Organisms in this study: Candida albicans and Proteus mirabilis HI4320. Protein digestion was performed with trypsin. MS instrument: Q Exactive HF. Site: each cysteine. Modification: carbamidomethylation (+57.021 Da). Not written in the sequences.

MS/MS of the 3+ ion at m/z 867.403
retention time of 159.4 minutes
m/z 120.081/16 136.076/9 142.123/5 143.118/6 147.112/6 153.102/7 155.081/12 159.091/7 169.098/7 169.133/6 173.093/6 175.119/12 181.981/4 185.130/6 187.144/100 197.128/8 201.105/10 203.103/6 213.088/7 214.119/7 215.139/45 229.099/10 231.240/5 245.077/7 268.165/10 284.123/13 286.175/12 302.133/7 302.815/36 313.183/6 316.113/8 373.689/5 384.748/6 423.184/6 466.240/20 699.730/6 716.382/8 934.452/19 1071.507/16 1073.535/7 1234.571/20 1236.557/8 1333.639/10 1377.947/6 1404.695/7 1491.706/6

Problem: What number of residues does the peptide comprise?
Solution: 23 residues.

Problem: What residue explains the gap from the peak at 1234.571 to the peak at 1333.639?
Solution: A gap of 99.068 fits valine (V), residue mass 99.068.

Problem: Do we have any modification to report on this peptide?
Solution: No reportable modification.

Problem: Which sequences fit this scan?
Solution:
* TLATEMADEFSAVYHSMHIGAYR (99%)

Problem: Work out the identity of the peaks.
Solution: 175.119 = y1 | 466.240 = y4 | 716.382 = y6 | 934.452 = y8 | 1071.507 = y9 | 1234.571 = y10 | 1333.639 = y11 | 1404.695 = y12 | 1491.706 = y13 | 215.139 = b2 | 286.175 = b3 | 197.128 = b2-H2O | 268.165 = b3-H2O | 187.144 = a2 | 155.081 = int. AT-H2O | 173.093 = int. AT | 185.130 = int. LA | 245.077 = int. DE | 284.123 = int. ATE-H2O | 302.133 = int. ATE | 316.113 = int. ADE | 120.081 = imm F | 136.076 = imm Y

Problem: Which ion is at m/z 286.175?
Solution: The peak at m/z 286.175 comes from b3, that is, the first 3 residues (TLA), charge 1+.

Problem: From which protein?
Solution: Aminopeptidase N (pepN, B4EVC1, Proteus mirabilis), residues 647 to 669.